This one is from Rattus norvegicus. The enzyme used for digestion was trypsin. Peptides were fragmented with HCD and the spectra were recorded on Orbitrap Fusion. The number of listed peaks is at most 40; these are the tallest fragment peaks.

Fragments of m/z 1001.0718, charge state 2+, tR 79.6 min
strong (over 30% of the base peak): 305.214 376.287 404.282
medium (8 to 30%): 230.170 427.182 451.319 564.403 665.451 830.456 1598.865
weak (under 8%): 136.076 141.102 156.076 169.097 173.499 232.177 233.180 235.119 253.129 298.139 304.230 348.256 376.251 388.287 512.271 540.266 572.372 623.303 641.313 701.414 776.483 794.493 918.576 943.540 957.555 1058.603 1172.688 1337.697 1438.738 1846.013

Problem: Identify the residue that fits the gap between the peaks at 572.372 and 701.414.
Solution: Gap of 129.042 observed, consistent with residue mass 129.043 for glutamate (E).

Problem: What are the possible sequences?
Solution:
1. (+304.21)-VPAEEITYETLK(+304.21)	very strong

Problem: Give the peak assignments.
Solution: Imm-Y 136.076, PA-28 internal 141.102, PA internal 169.097, PAE internal 298.139, whole tag 305.214, a1 376.287, b1 404.282, PAEE internal 427.182, y1 451.319, PAEEI internal 540.266, y2 564.403, b3 572.372, PAEEIT internal 641.313, y3 665.451, b4 701.414, y4-18 776.483, y4 794.493, b5 830.456, b6 943.540, y5 957.555, y6 1058.603

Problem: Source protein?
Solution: EFR3 homolog B (Efr3b, A0A8I5ZM57), residues 716 to 727.

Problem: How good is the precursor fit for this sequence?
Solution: The calculated value is m/z 1001.0736, and the resulting error is -1.8 ppm.

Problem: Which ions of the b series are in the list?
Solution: b1, b3, b4, b5 and b6.

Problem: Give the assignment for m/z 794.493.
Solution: Identity of m/z 794.493: y4 - the last 4 residues (ETLK), charge 1+.